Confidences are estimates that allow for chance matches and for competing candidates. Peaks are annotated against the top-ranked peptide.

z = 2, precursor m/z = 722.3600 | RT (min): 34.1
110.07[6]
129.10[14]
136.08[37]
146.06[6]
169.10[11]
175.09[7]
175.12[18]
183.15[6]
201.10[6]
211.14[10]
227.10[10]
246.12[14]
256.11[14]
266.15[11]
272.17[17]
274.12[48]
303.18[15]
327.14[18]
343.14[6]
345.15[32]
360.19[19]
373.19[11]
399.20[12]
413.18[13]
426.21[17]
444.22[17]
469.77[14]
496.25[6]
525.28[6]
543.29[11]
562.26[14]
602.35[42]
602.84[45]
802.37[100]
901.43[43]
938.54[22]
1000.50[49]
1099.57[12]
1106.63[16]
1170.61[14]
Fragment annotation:
| m/z | ion |
|---|---|
| 175.12 | y1+ +R |
| 303.18 | y2+ +Q |
| 802.37 | y7+ |
| 901.43 | y8+ +V |
| 1000.50 | y9+ +V |
| 1099.57 | y10+ +V |
| 1170.61 | y11+ +A |
| 274.12 | b2+ +WS |
| 345.15 | b3+ +A |
| 444.22 | b4+ +V |
| 543.29 | b5+ +V |
| 256.11 | b2-H2O+ |
| 327.14 | b3-H2O+ |
| 426.21 | b4-H2O+ |
| 525.28 | b5-H2O+ |
| 246.12 | a2+ |
Peptide call: WSAVVVPSGQ(+0.98)EQR [uncertain, 55%]; or WASVVVPSGQ(+0.98)EQR [outside chance, 15%]; or another sequence or form [outside chance, 30%]

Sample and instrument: Organism(s): Homo sapiens. MS2 fragmentation method: HCD.